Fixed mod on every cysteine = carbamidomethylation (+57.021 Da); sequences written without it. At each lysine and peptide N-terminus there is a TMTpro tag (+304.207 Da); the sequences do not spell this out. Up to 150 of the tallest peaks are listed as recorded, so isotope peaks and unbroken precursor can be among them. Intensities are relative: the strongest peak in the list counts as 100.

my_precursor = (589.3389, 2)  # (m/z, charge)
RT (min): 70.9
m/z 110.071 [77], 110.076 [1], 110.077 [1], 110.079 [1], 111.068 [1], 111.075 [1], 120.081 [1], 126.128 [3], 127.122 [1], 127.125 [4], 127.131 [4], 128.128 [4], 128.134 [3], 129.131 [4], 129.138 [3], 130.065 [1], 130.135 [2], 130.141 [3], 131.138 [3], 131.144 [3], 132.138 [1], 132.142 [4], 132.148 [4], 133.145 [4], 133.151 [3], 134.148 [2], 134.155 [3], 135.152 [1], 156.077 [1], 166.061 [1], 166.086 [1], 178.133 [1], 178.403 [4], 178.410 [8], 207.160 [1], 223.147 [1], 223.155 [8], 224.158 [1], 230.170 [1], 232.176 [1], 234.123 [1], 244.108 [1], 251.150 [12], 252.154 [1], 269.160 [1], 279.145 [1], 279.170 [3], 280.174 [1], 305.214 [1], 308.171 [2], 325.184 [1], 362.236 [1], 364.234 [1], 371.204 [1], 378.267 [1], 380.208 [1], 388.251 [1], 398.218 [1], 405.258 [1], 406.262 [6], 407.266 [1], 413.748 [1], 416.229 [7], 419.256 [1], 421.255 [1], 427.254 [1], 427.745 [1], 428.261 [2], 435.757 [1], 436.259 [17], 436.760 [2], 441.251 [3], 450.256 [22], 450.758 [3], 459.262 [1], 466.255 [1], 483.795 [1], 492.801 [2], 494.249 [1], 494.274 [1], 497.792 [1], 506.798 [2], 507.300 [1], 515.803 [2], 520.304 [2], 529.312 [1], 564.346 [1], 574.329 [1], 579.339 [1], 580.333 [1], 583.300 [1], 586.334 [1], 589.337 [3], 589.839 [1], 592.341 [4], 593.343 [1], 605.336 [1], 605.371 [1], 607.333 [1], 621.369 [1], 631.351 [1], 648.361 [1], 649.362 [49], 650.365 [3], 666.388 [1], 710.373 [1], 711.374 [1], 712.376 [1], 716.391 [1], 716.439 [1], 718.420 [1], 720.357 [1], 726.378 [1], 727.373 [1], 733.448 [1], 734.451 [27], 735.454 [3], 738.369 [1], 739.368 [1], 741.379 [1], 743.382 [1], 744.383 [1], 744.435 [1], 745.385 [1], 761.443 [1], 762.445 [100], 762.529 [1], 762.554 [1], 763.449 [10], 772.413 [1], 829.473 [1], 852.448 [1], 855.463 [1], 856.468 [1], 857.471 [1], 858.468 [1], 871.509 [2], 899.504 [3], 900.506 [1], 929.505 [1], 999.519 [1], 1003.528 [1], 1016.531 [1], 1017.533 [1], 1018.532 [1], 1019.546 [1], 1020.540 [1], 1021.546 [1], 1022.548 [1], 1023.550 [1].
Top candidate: TWGLHLF - very high, 99%
Mods: only the fixed ones | Chemical formula: C52[13C]7H85N11[15N]2O12 | Mass error: +1.4 ppm | Explained intensity: 83% | Bonds covered: 6 of 6 | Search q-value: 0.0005 | From protein: Lactadherin (MFGE8, Q08431) | Protein positions: 254-260 | Taxon: Homo sapiens | Observed mass: 1176.663 Da
What each peak is: 166.086 = y1 +F | 279.170 = y2 +L | 416.229 = y3 +H | 529.312 = y4 +L | 586.334 = y5 +G | 772.413 = y6 +W | 406.262 = b1 +T | 592.341 = b2 +W | 649.362 = b3 +G | 762.445 = b4 +L | 899.504 = b5 +H | 450.256 = b5(2+) | 506.798 = b6(2+) +L | 398.218 = y3-H2O | 574.329 = b2-H2O | 631.351 = b3-H2O | 744.435 = b4-H2O | 441.251 = b5-H2O(2+) | 497.792 = b6-H2O(2+) | 378.267 = a1 | 564.346 = a2 | 621.369 = a3 | 734.451 = a4 | 871.509 = a5 | 580.333 = precursor-H2O(2+) | 589.337 = precursor(2+) | 223.155 = int(LH-CO) | 244.108 = int(WG) | 251.150 = int(LH) | 308.171 = int(GLH) | 364.234 = int(LHL) | 421.255 = int(GLHL) | 494.249 = int(WGLH) | 110.071 = imm(H) | 120.081 = imm(F) | 305.214 = intact tag | 126.128 = tag reporter | 127.122 = tag reporter | 127.125 = tag reporter | 127.131 = tag reporter | 128.128 = tag reporter | 128.134 = tag reporter | 129.131 = tag reporter | 129.138 = tag reporter | 130.135 = tag reporter | 130.141 = tag reporter | 131.138 = tag reporter | 131.144 = tag reporter | 132.138 = tag reporter | 132.142 = tag reporter | 132.148 = tag reporter | 133.145 = tag reporter | 133.151 = tag reporter | 134.148 = tag reporter | 134.155 = tag reporter | 135.152 = tag reporter | 224.158 = int(LH-CO) iso1 | 252.154 = int(LH) iso1 | 280.174 = y2 iso1 | 407.266 = b1 iso1 | 450.758 = b5(2+) iso1 | 507.300 = b6(2+) iso1 | 589.839 = precursor(2+) iso1 | 593.343 = b2 iso1 | 650.365 = b3 iso1 | 735.454 = a4 iso1 | 763.449 = b4 iso1 | 900.506 = b5 iso1

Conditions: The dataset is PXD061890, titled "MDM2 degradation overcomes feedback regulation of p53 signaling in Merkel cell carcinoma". organism=Homo sapiens. Digested with trypsin. The mass spectrometer used was Orbitrap Fusion Lumos, with HCD as the fragmentation method.